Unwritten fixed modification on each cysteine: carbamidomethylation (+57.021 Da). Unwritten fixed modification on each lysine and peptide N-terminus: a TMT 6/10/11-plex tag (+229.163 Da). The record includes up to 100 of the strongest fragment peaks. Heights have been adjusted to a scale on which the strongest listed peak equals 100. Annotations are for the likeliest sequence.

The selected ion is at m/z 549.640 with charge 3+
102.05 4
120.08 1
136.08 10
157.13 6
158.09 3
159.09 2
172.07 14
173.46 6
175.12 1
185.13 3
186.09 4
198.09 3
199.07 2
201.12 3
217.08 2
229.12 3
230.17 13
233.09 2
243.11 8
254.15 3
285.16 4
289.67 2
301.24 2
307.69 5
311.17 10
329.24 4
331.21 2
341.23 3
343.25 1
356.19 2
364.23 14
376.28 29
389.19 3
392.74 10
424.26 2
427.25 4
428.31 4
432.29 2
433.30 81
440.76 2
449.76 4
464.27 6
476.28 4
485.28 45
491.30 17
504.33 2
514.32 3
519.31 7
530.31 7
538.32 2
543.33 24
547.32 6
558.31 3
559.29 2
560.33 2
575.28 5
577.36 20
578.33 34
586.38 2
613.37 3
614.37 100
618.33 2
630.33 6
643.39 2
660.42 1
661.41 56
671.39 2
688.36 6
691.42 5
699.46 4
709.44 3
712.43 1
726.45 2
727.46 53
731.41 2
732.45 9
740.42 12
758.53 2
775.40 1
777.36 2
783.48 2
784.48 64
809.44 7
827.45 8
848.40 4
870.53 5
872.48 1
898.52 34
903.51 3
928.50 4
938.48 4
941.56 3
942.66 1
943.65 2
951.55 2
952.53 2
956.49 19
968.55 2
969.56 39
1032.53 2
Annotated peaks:
mz,ion
376.28,y1 +K
491.30,y2 +N[Deamidated]
578.33,y3 +S
289.67,y3++
691.42,y4 +L
464.27,b2 +SF
577.36,b3 +L
740.42,b4 +Y
827.45,b5 +S
956.49,b6 +E
560.33,y3-H2O
809.44,b5-H2O
938.48,b6-H2O
712.43,a4
928.50,a6
102.05,imm(E)
120.08,imm(F)
136.08,imm(Y)
230.17,cleaved tag
Peptide call: SFLYSELSN[Deamidated]K
How sure: firm
Molecular formula: C70[13C]8H121N13[15N]2O23
Theoretical neutral mass: 1645.8969 Da
Matched intensity: 21%
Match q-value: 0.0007
Source protein: A-kinase anchor protein 4 (AKAP4, Q5JQC9)

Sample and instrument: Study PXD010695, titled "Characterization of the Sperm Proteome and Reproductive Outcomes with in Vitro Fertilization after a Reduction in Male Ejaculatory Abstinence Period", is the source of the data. The analysed material came from Homo sapiens. Sample conditions: material: sperm from semen; clinical group: normal. The enzyme used for digestion was trypsin. Setup: Orbitrap Fusion, HCD.